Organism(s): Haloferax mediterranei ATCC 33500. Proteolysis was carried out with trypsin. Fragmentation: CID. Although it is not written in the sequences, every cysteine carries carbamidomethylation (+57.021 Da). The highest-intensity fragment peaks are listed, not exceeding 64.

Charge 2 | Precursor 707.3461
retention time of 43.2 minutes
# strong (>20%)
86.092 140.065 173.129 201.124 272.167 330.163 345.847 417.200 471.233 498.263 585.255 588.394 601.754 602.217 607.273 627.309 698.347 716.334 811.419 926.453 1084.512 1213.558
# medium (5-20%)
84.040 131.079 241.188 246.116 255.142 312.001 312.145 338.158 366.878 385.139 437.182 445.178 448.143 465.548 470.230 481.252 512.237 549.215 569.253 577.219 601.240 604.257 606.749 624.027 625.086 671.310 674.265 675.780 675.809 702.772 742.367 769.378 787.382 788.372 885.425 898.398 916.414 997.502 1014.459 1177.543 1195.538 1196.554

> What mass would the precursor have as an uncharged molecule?
The neutral mass is 1412.678 Da, from (m/z − 1.00728) × 2.

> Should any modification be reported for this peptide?
No, there is none to report.

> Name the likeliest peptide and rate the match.
1. SLESADLAEPEPR | 99%

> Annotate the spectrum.
- a2, 173.129
- b2, 201.124
- y2-NH3, 255.142
- y2, 272.167
- b3, 330.163
- b4, 417.200
- b5-H2O, 470.230
- y4, 498.263
- b6-H2O, 585.255
- y11++, 607.273
- y5, 627.309
- y6, 698.347
- b7, 716.334
- b8-H2O, 769.378
- b8, 787.382
- y7, 811.419
- b9-H2O, 898.398
- b9, 916.414
- y8, 926.453
- y9, 997.502
- y10, 1084.512
- y11-H2O, 1195.538
- y11-NH3, 1196.554
- y11, 1213.558

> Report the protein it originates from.
ABC-type D-xylose/L-arabinose transporter (ugpC3, I3R8K3), residues 366 to 378.

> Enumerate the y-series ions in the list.
y2, y4, y5, y6, y7, y8, y9, y10 and y11.

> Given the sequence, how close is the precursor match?
By calculation the m/z is 707.3464, which means an error of -0.5 ppm.

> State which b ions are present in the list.
b2, b3, b4, b7, b8 and b9.